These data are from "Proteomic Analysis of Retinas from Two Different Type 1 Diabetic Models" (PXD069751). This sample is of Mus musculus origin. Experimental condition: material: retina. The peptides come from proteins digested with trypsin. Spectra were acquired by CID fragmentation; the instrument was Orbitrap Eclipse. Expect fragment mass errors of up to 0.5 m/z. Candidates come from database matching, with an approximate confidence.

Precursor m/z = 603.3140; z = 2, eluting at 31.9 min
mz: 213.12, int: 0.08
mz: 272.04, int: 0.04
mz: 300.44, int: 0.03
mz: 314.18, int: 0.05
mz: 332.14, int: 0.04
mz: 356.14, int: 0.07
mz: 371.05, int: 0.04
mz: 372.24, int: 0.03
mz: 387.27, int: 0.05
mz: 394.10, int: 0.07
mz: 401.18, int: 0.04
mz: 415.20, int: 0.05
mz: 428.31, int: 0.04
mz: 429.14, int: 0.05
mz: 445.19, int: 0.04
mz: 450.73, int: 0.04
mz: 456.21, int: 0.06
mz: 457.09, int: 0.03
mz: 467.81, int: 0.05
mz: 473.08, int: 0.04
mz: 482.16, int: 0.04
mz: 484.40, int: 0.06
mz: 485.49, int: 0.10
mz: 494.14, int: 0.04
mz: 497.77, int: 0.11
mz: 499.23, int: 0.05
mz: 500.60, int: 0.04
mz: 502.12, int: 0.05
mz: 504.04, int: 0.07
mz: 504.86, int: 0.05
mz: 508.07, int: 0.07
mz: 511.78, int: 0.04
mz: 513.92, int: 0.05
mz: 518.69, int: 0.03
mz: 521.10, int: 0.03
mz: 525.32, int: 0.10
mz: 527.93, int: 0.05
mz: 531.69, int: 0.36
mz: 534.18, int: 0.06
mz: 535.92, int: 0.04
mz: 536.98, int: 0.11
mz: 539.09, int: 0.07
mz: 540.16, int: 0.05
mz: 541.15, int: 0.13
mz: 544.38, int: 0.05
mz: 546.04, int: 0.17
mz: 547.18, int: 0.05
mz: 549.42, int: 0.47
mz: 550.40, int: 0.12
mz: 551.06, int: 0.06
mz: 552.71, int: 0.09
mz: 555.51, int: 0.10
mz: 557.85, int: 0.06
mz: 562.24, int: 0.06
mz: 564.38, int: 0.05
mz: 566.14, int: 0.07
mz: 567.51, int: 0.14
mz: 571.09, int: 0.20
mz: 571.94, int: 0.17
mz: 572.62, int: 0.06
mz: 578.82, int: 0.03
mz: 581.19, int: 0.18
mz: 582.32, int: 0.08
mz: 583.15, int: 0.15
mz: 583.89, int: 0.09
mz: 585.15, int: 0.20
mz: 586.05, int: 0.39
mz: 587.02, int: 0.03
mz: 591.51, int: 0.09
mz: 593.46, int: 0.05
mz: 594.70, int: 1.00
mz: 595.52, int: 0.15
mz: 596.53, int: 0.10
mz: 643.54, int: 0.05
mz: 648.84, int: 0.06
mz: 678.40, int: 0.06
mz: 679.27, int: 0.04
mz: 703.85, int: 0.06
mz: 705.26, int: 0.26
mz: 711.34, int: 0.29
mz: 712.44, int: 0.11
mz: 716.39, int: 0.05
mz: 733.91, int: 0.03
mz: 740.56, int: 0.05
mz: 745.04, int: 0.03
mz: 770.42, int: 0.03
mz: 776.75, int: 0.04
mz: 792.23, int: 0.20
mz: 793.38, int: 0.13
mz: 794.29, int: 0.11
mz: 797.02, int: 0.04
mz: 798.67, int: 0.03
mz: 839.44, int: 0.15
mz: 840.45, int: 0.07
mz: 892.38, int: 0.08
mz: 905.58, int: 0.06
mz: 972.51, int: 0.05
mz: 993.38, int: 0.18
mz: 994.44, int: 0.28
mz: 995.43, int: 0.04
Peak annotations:
- 213.12: b2
- 314.18: b3
- 394.10: y4
- 585.15: b6
- 594.70: prec-H2O^2+
- 678.40: y7
- 892.38: y9
- 993.38: y10
Proposed peptide: VITVDGNICSGK
Est. probability: 95%
Modifications: none
Calculated monoisotopic mass: 1204.6122 Da
Explained intensity: 18%
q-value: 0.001
Protein match: NADH dehydrogenase [ubiquinone] 1 alpha subcomplex subunit 10, mitochondrial (Ndufa10, Q99LC3)
Taxon: Mus musculus
Order taken from the database: V1-I2, V4-D5, N7-I8, C9-K12